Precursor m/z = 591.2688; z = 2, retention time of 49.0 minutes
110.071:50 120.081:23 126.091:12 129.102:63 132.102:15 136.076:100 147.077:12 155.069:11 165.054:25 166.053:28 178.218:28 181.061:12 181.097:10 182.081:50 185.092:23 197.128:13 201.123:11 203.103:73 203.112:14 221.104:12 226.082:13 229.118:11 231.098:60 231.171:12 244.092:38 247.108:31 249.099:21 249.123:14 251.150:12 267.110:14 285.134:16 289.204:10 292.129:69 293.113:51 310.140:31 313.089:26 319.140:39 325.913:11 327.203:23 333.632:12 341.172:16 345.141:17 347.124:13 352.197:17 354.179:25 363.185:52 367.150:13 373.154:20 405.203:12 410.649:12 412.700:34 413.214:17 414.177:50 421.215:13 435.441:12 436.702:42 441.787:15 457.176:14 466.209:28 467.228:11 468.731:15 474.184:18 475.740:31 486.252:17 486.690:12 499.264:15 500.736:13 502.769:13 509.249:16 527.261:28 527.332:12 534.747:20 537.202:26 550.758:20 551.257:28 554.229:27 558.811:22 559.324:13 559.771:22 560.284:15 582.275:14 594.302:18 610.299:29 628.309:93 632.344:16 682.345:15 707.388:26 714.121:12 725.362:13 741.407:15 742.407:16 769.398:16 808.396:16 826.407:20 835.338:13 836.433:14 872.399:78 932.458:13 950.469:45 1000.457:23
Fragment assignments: 182.081 -> y1, 310.140 -> y2, 457.176 -> y3, 554.229 -> y4, 414.177 -> b3, 527.261 -> b4, 628.309 -> b5, 725.362 -> b6, 363.185 -> b6^2, 872.399 -> b7, 436.702 -> b7^2, 1000.457 -> b8, 500.736 -> b8^2, 292.129 -> y2-18, 293.113 -> y2-17, 537.202 -> y4-17, 509.249 -> b4-18, 610.299 -> b5-18, 354.179 -> b6-18^2, 808.396 -> b7-64, 249.123 -> a2, 499.264 -> a4, 352.197 -> internal-HIT, 373.154 -> internal-PM(ox)Q, 110.071 -> imm. H, 120.081 -> imm. F, 136.076 -> imm. Y
Possible identities:
#1 FEHITPM(ox)QY (0.99)
Elemental formula: C54H76N12O16S
Theoretical neutral mass: 1180.5223 Da
Precursor mass error: +0.6 ppm
From protein: Splicing factor U2AF 65 kDa subunit (U2AF2, P26368)
Location: 99-107
Protein's organism: Homo sapiens

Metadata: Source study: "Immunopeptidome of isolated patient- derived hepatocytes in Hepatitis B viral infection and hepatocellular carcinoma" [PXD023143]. Species: Homo sapiens. Experimental condition: extract: HLA-I bound peptides (immunoprecipitation). The peptides were measured without protease digestion. Instrument: Orbitrap Fusion Lumos; fragmentation: HCD.